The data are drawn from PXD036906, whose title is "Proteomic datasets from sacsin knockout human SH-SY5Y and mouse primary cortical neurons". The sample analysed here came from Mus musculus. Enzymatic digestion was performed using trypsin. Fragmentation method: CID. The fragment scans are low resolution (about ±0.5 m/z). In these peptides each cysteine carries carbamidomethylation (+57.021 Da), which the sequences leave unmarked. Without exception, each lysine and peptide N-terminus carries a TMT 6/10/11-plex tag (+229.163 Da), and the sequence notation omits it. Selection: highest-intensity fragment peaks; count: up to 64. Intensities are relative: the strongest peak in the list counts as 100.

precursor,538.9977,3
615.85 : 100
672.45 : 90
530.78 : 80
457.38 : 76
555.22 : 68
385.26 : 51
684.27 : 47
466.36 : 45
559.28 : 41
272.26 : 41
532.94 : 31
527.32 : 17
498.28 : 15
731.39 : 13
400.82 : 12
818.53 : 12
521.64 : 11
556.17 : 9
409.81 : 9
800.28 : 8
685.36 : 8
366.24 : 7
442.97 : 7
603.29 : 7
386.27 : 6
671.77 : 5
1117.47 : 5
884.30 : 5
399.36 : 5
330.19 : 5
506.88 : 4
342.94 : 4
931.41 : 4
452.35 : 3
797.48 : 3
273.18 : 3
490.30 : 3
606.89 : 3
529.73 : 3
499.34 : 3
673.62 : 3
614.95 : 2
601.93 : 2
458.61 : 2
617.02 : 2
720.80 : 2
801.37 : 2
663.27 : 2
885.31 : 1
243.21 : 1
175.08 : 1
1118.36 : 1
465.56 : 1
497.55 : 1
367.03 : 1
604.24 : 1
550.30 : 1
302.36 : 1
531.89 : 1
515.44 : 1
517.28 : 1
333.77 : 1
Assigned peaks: 272.26 [y2]; 385.26 [y3]; 498.28 [y4]; 555.22 [y5]; 684.27 [y6]; 797.48 [y7]; 399.36 [y7++]; 884.30 [y8]; 442.97 [y8++]; 506.88 [y9++]; 490.30 [b2]; 603.29 [b3]; 731.39 [b4]; 818.53 [b5]; 409.81 [b5++]; 931.41 [b6]; 466.36 [b6++]; 530.78 [b7++]; 1117.47 [b8]; 559.28 [b8++]; 615.85 [b9++]; 672.45 [b10++]; 800.28 [b5-H2O]; 457.38 [b6-H2O++]; 521.64 [b7-H2O++]; 606.89 [b9-H2O++]; 532.94 [parent-H2O+++]; 386.27 [y3 13C]; 499.34 [y4 13C]; 556.17 [y5 13C]; 604.24 [b3 13C]; 685.36 [y6 13C]; 801.37 [b5-H2O 13C]; 885.31 [y8 13C]; 1118.36 [b8 13C]
Rank 1: LFIQSLEGLLPR, 99%
Modified residues: only the fixed ones
Theoretical neutral mass: 1613.9708 Da
Precursor error: +0.3 ppm
Matched intensity: 90%
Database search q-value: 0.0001
Taxon: Mus musculus
Neutral mass: 1613.971 Da
Order not shown by the fragments: L1-F2, P11-R12